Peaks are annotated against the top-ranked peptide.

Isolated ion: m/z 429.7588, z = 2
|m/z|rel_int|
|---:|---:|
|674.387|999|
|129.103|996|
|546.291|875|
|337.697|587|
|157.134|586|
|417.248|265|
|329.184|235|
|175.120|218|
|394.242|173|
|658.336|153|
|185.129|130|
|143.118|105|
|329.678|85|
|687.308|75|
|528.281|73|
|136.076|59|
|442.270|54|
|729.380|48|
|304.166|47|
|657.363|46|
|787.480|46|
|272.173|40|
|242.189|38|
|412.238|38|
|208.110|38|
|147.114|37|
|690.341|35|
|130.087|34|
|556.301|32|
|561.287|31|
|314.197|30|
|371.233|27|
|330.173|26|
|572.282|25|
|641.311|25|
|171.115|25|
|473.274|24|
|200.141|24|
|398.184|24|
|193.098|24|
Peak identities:
175.12 y1 +R
304.17 y2 +E
417.25 y3 +I
546.29 y4 +E
674.39 y5 +K
337.70 y5++
787.48 y6 +L
394.24 y6++
185.13 b2 +AL
442.27 b4 +KE
528.28 y4-H2O
657.36 y5-NH3
329.18 y5-NH3++
157.13 a2
242.19 internal LK
371.23 internal LKE
Peptide: ALKEIER (99%)
Modified residues: none; Elemental formula: C37H67N11O12; Theoretical neutral mass: 857.4971 Da; Precursor error: +7.0 ppm; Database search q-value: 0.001; From protein: Lon protease (lon, A0A8S0WDQ5); Species: Acididesulfobacillus acetoxydans; Observed mass: 857.503 Da; Stretches of unproven order: none

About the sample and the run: Source species: Acididesulfobacillus acetoxydans. Sample details: strain: DSM 29876; material: cells; medium: anoxic basal medium with glycerol and yeast extract; time: mid-exponential phase; treatment: sulfate as electron acceptor (20 mM sulfate). The protein sample was treated with trypsin for digestion. Instrument used: Orbitrap Exploris 480. Fragmentation used: HCD.